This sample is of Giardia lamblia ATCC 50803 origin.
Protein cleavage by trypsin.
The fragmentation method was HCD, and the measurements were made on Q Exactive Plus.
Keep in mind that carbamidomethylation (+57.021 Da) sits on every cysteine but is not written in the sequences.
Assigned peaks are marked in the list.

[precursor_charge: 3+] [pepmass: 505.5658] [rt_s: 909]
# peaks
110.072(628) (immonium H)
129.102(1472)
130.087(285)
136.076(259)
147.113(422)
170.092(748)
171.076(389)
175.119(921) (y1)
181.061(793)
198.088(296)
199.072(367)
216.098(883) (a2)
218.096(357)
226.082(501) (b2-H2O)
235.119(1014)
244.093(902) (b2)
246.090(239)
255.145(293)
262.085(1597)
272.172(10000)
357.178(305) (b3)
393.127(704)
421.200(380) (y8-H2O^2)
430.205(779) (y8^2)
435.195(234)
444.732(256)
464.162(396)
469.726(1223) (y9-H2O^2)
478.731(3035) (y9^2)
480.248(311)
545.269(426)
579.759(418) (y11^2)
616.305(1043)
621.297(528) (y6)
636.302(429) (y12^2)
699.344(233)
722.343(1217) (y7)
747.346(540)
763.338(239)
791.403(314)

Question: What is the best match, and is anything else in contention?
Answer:
* NELSDPHTSQGSSR: near certain
Likely co-fragmented peptide: NMM[Oxidation]AASDPR/2 at m/z 504.72, with b2 246.090, y2 272.172, b3 393.127, b4 464.162, y5 545.269, y6 616.305, y7 763.338